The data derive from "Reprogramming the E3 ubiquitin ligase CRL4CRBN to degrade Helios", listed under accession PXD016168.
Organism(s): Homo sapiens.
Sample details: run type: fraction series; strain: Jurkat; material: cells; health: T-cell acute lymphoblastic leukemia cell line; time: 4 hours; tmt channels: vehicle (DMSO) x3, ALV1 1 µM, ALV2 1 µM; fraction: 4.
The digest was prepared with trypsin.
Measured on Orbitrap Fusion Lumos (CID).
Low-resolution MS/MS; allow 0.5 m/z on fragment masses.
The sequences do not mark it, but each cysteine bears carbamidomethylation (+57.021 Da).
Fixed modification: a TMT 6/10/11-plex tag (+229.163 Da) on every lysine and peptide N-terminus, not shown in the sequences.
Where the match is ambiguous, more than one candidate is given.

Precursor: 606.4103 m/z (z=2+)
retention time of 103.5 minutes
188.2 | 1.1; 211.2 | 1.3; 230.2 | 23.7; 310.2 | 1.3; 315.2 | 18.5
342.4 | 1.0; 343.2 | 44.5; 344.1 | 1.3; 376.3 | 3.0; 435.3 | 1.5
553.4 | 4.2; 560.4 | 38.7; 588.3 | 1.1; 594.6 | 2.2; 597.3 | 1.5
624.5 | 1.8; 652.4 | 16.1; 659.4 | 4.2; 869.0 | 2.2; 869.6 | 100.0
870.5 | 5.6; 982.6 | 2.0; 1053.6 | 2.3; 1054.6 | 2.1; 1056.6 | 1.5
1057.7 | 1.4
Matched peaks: y6 = 869.6, b1 = 343.2, y3 = 560.4, a1 = 315.2, b4 = 652.4, y6 isotope = 870.5, b3 = 553.4, y4 = 659.4, y1 = 376.3
Call: IPLVPSK, probability 0.50; alternatively LPLVPSK, probability 0.50
The I/L forms fit the peaks equally well.